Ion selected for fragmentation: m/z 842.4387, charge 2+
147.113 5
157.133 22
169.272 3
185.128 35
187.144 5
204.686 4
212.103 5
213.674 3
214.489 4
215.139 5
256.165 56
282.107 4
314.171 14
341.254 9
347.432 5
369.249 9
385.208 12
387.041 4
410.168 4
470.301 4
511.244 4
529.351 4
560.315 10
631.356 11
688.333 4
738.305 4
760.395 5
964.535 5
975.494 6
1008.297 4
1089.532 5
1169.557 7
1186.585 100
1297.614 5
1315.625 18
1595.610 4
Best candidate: ALAIEPNNTEAWNLK
How sure: 99%
Modified residues: none
Molecular formula: C75H118N20O24
Mass error: +0.0 ppm
Intensity explained: 79%
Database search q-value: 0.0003
Source protein: TPR repeat protein (NCAV_0407, A0A2K5APM4)
Position in protein: 103-117
Organism: Candidatus Nitrosocaldus
Annotation:
147.113,y1
560.315,y4
631.356,y5
760.395,y6
975.494,y8
1089.532,y9
1186.585,y10
1315.625,y11
185.128,b2
256.165,b3
369.249,b4
1169.557,y10-17
1297.614,y11-18
157.133,a2
341.254,a4
212.103,int. PN
314.171,int. AIE

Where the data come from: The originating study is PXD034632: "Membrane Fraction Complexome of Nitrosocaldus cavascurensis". Sample source (organism): Candidatus Nitrosocaldus cavascurensis. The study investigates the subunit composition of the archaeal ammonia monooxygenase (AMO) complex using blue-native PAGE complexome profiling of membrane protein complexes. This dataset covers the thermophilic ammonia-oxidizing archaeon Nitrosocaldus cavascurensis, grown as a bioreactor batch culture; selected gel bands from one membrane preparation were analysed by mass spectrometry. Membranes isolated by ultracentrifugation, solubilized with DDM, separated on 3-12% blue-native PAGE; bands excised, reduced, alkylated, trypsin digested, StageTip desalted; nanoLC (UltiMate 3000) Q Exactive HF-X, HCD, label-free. Sample details: material: cell membrane fraction; medium: freshwater medium with 1 mM ammonium chloride and 1 mM pyruvate; setting: bioreactor batch culture at 68 °C, pH 7.0; extract: n-dodecyl-beta-D-maltoside solubilized membrane proteins, blue-native PAGE gel bands. Proteins were digested with trypsin. Fragment m/z values are singly charged equivalents where a charge could be assigned, and as recorded otherwise.